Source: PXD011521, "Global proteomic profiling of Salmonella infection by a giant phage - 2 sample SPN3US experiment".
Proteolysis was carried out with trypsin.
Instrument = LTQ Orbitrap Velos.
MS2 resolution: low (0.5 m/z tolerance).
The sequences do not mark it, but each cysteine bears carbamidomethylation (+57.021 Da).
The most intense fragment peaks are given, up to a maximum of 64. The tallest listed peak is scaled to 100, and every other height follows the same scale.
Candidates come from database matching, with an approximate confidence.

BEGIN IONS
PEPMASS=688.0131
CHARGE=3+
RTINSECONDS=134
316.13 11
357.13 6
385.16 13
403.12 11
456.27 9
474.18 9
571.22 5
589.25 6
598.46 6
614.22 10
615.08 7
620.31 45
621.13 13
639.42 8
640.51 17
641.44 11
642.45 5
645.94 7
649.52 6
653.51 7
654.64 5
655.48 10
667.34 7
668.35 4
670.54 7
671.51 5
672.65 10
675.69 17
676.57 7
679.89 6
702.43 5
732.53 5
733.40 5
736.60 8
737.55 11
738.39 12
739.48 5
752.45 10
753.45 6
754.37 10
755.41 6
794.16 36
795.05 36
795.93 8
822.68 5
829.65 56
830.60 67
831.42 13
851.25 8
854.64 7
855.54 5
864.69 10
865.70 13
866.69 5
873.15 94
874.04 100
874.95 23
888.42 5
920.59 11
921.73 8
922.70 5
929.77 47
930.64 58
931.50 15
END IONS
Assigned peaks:
y5	639.42
y6	738.39
y7	851.25
y12++	737.55
y13++	795.05
y14++	830.60
y15++	874.04
y16++	930.64
b3	316.13
b4	403.12
b5	474.18
b6	589.25
b7	702.43
b4-H2O	385.16
b5-H2O	456.27
b6-H2O	571.22
y6 iso1	739.48
Interpretation: SDLSADINEH[Oxidation]LIVELYSK
How sure: 65%